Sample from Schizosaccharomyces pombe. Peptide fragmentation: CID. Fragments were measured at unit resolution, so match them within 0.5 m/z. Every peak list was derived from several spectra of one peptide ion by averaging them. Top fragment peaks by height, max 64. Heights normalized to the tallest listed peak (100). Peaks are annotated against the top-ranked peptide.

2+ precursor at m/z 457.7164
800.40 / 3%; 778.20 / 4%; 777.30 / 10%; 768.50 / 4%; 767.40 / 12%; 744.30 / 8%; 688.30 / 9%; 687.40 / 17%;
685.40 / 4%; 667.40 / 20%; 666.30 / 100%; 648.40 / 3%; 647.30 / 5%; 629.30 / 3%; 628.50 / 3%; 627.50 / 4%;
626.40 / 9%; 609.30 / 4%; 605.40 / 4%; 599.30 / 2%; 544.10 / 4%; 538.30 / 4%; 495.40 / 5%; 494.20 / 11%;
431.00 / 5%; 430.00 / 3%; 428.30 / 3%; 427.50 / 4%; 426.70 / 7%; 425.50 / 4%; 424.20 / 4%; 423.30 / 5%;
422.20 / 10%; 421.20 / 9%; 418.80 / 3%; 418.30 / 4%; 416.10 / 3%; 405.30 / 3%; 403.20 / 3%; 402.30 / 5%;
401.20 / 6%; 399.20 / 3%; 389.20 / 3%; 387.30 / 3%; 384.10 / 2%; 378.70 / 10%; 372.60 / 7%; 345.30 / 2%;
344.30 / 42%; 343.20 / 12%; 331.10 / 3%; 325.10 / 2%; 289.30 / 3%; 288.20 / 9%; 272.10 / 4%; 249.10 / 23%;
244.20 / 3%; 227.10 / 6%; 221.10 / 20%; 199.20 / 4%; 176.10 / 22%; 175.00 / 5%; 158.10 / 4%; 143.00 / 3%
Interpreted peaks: 244.20 y2 +PK, 331.10 y3 +S, 494.20 y4 +Y, 609.30 y5 +D, 666.30 y6 +G, 767.40 y7 +T, 249.10 b2 +FT, 421.20 b4 +GD, 227.10 y2-NH3, 288.20 b3-H2O, 221.10 a2, 495.40 y4 M+1, 667.40 y6 M+1, 768.50 y7 M+1
Best candidate: FTGDYSPK, 99%
Chemical formula: C42H59N9O14; Intensity explained: 43%; Cleavages seen: 6 of 7; Protein: Mannan polymerase II complex anp1 subunit (anp1, O74745); Protein's organism: Schizosaccharomyces pombe; Residues whose order the peaks leave open: P7-K8